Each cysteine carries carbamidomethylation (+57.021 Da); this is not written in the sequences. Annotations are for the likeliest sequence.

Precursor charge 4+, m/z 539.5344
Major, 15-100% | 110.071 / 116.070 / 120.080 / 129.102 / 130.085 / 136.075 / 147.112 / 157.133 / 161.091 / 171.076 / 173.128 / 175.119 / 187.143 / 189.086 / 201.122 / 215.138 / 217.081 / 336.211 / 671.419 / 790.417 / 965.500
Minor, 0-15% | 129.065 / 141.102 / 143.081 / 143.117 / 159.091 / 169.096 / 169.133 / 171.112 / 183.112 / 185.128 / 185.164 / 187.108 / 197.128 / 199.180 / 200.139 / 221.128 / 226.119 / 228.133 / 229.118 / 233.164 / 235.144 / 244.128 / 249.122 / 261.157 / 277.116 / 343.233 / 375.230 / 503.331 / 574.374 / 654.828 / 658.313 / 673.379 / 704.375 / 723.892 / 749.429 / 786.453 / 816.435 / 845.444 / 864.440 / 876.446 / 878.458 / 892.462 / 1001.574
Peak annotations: 175.119 y1 +R, 375.230 y3 +VT, 503.331 y4 +K, 574.374 y5 +A, 671.419 y6 +P, 336.211 y6++, 786.453 y7 +D, 217.081 b2 +TD, 189.086 a2, 228.133 int AGV, 110.071 imm H, 136.075 imm Y
Best candidate: TDVYENLHAAGVVDPAKVTR (very likely, 90%)
Mods: none; Monoisotopic mass: 2154.1069 Da; Precursor error: +0.7 ppm; Backbone bonds with an ion: 7 of 19; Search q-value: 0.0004; Measured neutral mass: 2154.108 Da; Order taken from the database: T1-D2, V3-V13, V18-T19

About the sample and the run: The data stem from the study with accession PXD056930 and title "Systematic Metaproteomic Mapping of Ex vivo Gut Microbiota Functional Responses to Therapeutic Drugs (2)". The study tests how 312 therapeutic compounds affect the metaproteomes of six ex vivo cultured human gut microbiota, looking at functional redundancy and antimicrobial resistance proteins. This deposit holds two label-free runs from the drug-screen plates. Conditions of this sample: organism: human gut metagenome; material: feces (ex vivo cultured gut microbiota). Digested with trypsin. Instrument: Orbitrap Exploris 480; fragmentation: HCD.